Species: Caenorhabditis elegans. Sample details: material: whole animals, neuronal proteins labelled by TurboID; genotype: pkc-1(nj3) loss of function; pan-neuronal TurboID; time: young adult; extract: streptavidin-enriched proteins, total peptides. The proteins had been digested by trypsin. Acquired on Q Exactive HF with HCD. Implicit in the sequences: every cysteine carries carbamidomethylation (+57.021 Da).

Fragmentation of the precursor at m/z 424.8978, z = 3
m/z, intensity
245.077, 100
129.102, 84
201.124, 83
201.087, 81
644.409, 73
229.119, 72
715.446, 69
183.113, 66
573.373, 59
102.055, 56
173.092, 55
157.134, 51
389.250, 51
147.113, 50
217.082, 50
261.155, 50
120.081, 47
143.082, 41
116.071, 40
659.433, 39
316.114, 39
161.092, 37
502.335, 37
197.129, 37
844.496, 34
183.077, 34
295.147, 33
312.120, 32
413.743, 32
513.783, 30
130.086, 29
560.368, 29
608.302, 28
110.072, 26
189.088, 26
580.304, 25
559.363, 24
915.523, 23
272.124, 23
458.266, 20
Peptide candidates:
- LDEAEAAALKGGK (firm)
Modifications: none; Theoretical neutral mass: 1271.6721 Da; Precursor mass error: -0.4 ppm; From protein: Myosin-4 (unc-54, P02566); Position in protein: 1806-1818; Neutral mass: 1271.672 Da
Labelled peaks: y1 147.113; y3 261.155; y4 389.250; y5 502.335; y6 573.373; y7 644.409; y8 715.446; y9 844.496; y10 915.523; y10 2+ 458.266; y12 2+ 580.304; b2 229.119; y1-H2O 129.102; y1-NH3 130.086; y9-H2O 2+ 413.743; y11-H2O 2+ 513.783; a2 201.124; internal-AA 143.082; internal-EA-CO 173.092; internal-EA-H2O 183.077; internal-EA 201.087; internal-DE-CO 217.082; internal-DE 245.077; internal-AEA 272.124; internal-DEA 316.114; E immonium 102.055